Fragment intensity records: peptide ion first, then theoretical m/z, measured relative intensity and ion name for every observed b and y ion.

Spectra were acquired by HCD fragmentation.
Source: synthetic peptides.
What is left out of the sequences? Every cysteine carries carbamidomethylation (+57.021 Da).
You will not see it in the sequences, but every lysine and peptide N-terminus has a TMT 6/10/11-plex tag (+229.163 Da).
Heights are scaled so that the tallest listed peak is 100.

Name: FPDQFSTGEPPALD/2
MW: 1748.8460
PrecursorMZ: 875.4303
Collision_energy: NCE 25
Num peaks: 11
247.129 3 y(2)
377.239 4 b(1)
415.219 5 y(4)
512.271 100 y(5)
589.318 4 b(3)
864.445 4 b(5)
951.477 3 b(6)
1052.525 4 b(7)
1109.547 2 b(8)
1238.589 61 b(9)
1503.732 1 b(12)

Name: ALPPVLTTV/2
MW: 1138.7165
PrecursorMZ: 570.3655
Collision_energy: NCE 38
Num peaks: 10
118.086 2 y(1)
219.134 21 y(2)
301.207 14 b(1)
320.182 2 y(3)
414.291 100 b(2)
511.344 12 b(3)
608.397 1 b(4)
707.465 68 b(5)
820.549 13 b(6)
921.597 2 b(7)

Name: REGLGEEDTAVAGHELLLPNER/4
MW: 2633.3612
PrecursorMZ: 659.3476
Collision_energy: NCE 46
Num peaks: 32
175.119 35 y(1)
193.639 2 b(1)++
258.132 2 y(4)++
258.161 1 b(2)++
286.671 2 b(3)++
304.162 7 y(2)
371.724 5 b(5)++
386.271 3 b(1)
418.204 4 y(3)
436.245 17 b(6)++
500.767 13 b(7)++
515.257 40 y(4)
551.279 3 b(14)+++
558.280 100 b(8)++
594.294 4 b(15)+++
608.804 54 b(9)++
628.341 17 y(5)
644.323 66 b(10)++
693.857 24 b(11)++
707.378 1 b(18)+++
729.375 13 b(12)++
741.425 15 y(6)
742.441 8 b(5)
757.886 17 b(13)++
854.509 15 y(7)
871.484 2 b(6)
983.552 9 y(8)
1000.526 1 b(7)
1115.553 6 b(8)
1177.632 1 y(10)
1216.601 2 b(9)
1287.638 4 b(10)

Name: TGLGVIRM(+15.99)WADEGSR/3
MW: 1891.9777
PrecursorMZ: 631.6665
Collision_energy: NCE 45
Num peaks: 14
175.119 62 y(1)
262.151 6 y(2)
319.172 52 y(3)
331.218 16 b(1)
388.239 23 b(2)
448.215 100 y(4)
463.803 17 b(7)++
501.323 30 b(3)
558.345 99 b(4)
563.242 13 y(5)
634.279 21 y(6)
657.413 75 b(5)
770.497 23 b(6)
820.358 22 y(7)

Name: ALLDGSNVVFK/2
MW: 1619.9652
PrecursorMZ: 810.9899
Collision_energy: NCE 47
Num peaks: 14
301.207 100 b(1)
376.276 28 y(1)
414.291 56 b(2)
523.344 24 y(2)
527.375 18 b(3)
622.413 10 y(3)
642.402 37 b(4)
699.424 9 b(5)
721.481 2 y(4)
786.456 11 b(6)
900.499 21 b(7)
979.577 2 y(7)
999.567 4 b(8)
1094.604 1 y(8)